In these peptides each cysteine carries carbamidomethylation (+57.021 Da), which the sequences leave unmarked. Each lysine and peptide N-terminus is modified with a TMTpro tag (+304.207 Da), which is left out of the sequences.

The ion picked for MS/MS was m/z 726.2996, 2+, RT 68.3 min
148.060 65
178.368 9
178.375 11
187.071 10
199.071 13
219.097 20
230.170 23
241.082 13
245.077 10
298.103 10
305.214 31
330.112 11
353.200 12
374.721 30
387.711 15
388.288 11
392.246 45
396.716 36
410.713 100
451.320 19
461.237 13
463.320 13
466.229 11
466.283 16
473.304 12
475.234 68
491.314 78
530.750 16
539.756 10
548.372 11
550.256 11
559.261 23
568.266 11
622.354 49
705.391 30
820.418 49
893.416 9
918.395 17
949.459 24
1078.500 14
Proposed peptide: SVMT[Phospho]DEEGAE 0.99
Elemental formula: C49[13C]7H92N11[15N]2O27PS
Monoisotopic mass: 1450.5859 Da
Error: -0.9 ppm
Bonds covered: 6 of 9
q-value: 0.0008
Observed mass: 1450.585 Da
Labelled peaks:
- y1, 148.060
- EG internal, 187.071
- y2, 219.097
- DE internal, 245.077
- cleaved tag, 305.214
- b1, 392.246
- a2, 463.320
- b2-18, 473.304
- b2, 491.314
- b3, 622.354
- b4-98, 705.391
- b5-98, 820.418
- b5, 918.395
- b6-98, 949.459
- b7-98, 1078.500

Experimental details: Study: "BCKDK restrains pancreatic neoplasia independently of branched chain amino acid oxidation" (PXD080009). organism=Mus musculus. Sample details: material: pancreas tissue; extract: phosphopeptide enrichment (Fe-NTA). Protease used: trypsin. Fragmentation by HCD; spectra measured on Orbitrap Fusion Lumos.